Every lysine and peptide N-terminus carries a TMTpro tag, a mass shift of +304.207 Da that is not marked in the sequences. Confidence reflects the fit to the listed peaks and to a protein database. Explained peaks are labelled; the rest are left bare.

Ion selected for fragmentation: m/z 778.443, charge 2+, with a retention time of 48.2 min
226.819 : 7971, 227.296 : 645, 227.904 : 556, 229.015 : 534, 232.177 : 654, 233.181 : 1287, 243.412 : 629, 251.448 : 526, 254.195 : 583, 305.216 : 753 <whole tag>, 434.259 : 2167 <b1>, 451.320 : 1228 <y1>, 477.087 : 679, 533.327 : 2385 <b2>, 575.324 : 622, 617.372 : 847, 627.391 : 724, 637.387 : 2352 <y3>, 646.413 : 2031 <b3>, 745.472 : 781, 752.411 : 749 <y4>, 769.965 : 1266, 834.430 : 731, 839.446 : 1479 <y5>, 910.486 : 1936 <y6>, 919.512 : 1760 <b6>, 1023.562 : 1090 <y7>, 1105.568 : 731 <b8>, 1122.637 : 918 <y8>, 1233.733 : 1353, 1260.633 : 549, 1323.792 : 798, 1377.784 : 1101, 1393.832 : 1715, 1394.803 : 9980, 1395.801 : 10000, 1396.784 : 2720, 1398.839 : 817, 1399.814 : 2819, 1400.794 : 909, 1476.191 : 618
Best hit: EVIASN[Deamidated]GEK
Probability: 99%
PTMs: deamidation on N6; Calculated mass: 1554.8750 Da; Bond coverage: 7 of 8; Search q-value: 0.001; Observed mass: 1554.871 Da

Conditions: Peptides were produced with trypsin as the protease. The mass spectrometer used for acquisition was Orbitrap Fusion Lumos.